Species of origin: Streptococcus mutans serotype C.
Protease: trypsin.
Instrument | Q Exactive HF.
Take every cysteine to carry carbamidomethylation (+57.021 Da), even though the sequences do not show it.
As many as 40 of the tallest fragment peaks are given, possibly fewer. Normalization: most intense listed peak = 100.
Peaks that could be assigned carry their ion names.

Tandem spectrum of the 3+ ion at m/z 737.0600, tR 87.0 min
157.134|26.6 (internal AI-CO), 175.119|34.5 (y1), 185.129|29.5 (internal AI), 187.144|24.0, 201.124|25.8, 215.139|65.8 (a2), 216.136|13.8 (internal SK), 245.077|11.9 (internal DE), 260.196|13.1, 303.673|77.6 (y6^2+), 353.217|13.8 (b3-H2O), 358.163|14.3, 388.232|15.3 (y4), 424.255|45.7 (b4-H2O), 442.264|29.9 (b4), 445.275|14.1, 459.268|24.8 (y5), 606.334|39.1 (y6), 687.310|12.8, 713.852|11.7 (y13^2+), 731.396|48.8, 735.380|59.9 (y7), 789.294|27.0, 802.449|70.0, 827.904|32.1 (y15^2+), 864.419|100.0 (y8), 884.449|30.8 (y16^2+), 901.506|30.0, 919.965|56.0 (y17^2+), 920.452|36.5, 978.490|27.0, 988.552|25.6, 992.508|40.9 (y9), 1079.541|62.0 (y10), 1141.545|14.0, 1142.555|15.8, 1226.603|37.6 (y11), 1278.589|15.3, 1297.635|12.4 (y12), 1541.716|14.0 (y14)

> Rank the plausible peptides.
{"ELKAIIDEAFSKEEFAAAAR": 0.90}

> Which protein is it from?
L-lactate dehydrogenase (ldh, P26283), residues 308 to 327.

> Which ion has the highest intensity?
The peak at m/z 864.419 is the ion y8, which here means the last 8 residues (EEFAAAAR), charge 1+.

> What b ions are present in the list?
b4.